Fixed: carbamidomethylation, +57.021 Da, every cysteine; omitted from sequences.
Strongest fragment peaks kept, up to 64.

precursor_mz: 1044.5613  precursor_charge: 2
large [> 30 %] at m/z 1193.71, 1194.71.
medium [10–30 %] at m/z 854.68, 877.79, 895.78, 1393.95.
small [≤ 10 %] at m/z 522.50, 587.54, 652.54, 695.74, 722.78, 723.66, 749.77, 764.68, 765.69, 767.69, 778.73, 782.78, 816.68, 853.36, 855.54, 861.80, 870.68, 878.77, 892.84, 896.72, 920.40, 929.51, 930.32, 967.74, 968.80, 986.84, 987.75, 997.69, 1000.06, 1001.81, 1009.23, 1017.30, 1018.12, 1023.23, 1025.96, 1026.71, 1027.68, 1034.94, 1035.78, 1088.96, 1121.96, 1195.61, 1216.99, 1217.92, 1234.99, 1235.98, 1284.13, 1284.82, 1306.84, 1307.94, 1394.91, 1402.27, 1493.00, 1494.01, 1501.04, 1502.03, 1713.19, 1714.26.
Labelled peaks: none made
Plausible peptides: no peptide assigned
Observed mass: 2087.108 Da

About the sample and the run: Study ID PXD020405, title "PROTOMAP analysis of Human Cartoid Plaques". The sample derives from Homo sapiens. Sample details: material: carotid atherosclerotic plaque tissue; clinical group: carotid atherosclerosis; method: SDS-PAGE in-gel tryptic digest, label-free LC-MS/MS; fraction: gel band 2. Peptides were generated by digestion with trypsin. Fragmentation = CID. MS2 resolution: low (0.5 m/z tolerance).